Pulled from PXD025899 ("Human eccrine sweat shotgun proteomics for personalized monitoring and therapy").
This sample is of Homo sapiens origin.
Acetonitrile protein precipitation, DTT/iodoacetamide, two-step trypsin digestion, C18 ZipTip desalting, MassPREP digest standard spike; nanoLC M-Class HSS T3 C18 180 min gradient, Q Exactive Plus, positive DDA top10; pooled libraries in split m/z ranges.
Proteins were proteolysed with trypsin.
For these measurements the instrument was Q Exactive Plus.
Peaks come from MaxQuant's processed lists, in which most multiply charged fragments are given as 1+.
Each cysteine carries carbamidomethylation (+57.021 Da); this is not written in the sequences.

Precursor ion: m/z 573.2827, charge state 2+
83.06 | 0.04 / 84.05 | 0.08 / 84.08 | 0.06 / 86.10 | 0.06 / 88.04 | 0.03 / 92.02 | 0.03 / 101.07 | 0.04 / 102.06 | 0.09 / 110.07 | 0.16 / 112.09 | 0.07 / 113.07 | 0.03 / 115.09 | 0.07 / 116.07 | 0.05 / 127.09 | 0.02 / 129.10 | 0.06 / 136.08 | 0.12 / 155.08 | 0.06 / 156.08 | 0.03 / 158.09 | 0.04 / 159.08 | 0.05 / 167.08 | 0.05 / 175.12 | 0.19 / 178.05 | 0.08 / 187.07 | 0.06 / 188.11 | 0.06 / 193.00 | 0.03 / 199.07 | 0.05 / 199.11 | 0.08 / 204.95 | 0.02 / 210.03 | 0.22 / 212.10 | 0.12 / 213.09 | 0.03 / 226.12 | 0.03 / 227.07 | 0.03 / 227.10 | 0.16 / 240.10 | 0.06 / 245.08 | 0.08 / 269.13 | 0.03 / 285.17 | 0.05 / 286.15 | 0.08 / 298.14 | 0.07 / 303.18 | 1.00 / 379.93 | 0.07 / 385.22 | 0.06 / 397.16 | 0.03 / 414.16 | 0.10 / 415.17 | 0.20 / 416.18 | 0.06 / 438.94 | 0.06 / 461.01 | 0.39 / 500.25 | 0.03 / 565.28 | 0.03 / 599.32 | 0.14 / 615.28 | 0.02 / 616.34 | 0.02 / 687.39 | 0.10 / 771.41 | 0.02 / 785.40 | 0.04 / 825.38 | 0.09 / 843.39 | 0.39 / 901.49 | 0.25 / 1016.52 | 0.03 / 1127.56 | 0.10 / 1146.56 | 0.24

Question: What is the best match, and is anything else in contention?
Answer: EDVDRLDQR [0.99]

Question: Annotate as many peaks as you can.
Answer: 84.05 is imm E-18, 86.10 is imm L/I, 88.04 is imm D, 101.07 is imm Q, 102.06 is a1, 112.09 is imm R-17, 158.09 is y1-17, 175.12 is y1, 227.07 is b2-18, 245.08 is b2, 285.17 is y2-18, 286.15 is y2-17, 303.18 is y2, 385.22 is internal DRL, 500.25 is y8-17^2, 615.28 is b5, 687.39 is y5, 785.40 is y6-17, 825.38 is b7-18, 843.39 is b7, 901.49 is y7, 1016.52 is y8

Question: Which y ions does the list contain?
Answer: y1, y2, y5, y7 and y8.

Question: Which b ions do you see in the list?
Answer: b2, b5 and b7.